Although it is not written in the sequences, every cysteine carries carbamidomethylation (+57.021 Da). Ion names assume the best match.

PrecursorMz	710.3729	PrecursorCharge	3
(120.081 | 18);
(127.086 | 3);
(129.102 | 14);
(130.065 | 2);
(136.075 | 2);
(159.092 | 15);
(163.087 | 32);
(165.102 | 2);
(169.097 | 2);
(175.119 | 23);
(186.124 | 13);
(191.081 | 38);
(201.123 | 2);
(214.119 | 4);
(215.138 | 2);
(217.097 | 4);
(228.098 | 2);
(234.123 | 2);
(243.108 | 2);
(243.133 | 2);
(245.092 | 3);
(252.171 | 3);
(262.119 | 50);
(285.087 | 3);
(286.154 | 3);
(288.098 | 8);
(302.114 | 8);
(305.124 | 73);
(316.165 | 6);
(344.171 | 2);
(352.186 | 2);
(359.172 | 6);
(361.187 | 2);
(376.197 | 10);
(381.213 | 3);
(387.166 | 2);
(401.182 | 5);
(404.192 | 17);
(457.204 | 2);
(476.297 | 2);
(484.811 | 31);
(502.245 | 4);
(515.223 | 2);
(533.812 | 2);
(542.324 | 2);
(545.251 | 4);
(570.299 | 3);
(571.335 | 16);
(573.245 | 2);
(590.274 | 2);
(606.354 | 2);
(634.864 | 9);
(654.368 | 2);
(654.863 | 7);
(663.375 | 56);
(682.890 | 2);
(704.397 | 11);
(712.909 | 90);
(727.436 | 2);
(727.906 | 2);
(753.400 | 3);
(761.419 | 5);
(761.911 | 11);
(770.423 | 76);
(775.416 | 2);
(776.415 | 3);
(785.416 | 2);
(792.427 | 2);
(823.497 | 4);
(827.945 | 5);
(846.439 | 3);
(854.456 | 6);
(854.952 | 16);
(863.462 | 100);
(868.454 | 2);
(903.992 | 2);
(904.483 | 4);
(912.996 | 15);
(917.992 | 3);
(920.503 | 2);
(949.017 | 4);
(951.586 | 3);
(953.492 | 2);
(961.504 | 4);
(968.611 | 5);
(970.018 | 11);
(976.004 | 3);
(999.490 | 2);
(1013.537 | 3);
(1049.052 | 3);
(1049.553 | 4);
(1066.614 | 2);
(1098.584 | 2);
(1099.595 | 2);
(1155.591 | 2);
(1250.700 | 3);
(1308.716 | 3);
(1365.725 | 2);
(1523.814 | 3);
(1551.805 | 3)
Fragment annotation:
* 175.119 = y1 +R
* 571.335 = y4 +PLW
* 727.436 = y5 +R
* 968.611 = y7 +KI
* 484.811 = y7(2+)
* 542.324 = y8(2+) +D
* 606.354 = y9(2+) +Q
* 634.864 = y10(2+) +G
* 663.375 = y11(2+) +G
* 712.909 = y12(2+) +V
* 770.423 = y13(2+) +D
* 863.462 = y14(2+) +W
* 912.996 = y15(2+) +V
* 970.018 = y16(2+) +N
* 191.081 = b1 +[+43.0058]-F
* 305.124 = b2 +N
* 404.192 = b3 +V
* 590.274 = b4 +W
* 344.171 = y2-NH3
* 823.497 = y6-NH3
* 951.586 = y7-NH3
* 476.297 = y7-NH3(2+)
* 1066.614 = y8-NH3
* 533.812 = y8-NH3(2+)
* 1250.700 = y10-H2O
* 1308.716 = y11-NH3
* 654.368 = y11-H2O(2+)
* 654.863 = y11-NH3(2+)
* 704.397 = y12-NH3(2+)
* 761.419 = y13-H2O(2+)
* 761.911 = y13-NH3(2+)
* 854.456 = y14-H2O(2+)
* 854.952 = y14-NH3(2+)
* 903.992 = y15-H2O(2+)
* 904.483 = y15-NH3(2+)
* 961.504 = y16-NH3(2+)
* 288.098 = b2-NH3
* 387.166 = b3-NH3
* 573.245 = b4-NH3
* 163.087 = a1
* 376.197 = a3
* 186.124 = internal-NV-CO
* 214.119 = internal-NV
* 243.108 = internal-GGQ
* 286.154 = internal-VW
* 302.114 = internal-WD
* 401.182 = internal-VWD
* 515.223 = internal-NVWD
* 120.081 = Imm-F
* 159.092 = Imm-W
First choice: [+43.0058]-FNVWDVGGQDKIRPLWR [very high]
Precursor error: +0.1 ppm
Explained intensity: 80%
Source protein: ADP-ribosylation factor 6 (ARF6, P62330)
Position in protein: 59-75
Protein's organism: Homo sapiens
Measured neutral mass: 2128.097 Da
Residues the ladder does not order: K11-I12, P14-W16

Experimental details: The sample analysed here came from Homo sapiens. Cleavage enzyme: trypsin. The peptide ions were fragmented by HCD.